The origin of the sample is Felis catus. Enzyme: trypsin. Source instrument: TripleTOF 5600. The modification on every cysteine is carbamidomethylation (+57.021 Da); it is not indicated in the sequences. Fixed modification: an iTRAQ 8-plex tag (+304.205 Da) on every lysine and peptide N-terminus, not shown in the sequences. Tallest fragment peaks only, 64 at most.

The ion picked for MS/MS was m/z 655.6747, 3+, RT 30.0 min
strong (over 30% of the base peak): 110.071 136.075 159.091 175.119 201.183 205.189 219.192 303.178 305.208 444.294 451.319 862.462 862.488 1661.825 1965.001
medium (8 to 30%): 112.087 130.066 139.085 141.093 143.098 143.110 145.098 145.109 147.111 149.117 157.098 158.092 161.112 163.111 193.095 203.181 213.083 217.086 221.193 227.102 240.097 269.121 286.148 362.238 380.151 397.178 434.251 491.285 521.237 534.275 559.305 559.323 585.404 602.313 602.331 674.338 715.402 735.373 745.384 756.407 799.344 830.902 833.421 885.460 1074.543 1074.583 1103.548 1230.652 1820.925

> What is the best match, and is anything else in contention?
WEDRPDFLAVEQR, firm

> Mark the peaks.
y1 (175.119), y2 (303.178), y5 (602.331), y6 (715.402), y7 (862.488), y9 (1074.543), y10 (1230.652), b1 (491.285), b3 (735.373), b6 (1103.548), y1-NH3 (158.092), y2-NH3 (286.148), immonium R-NH3 (112.087), immonium W (159.091)

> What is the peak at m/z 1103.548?
What appears at m/z 1103.548 is b6, namely the first 6 residues (WEDRPD), charge 1+.

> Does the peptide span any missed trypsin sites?
The peptide contains none.

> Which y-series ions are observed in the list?
y1, y2, y5, y6, y7, y9 and y10.

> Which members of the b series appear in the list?
b1, b3 and b6.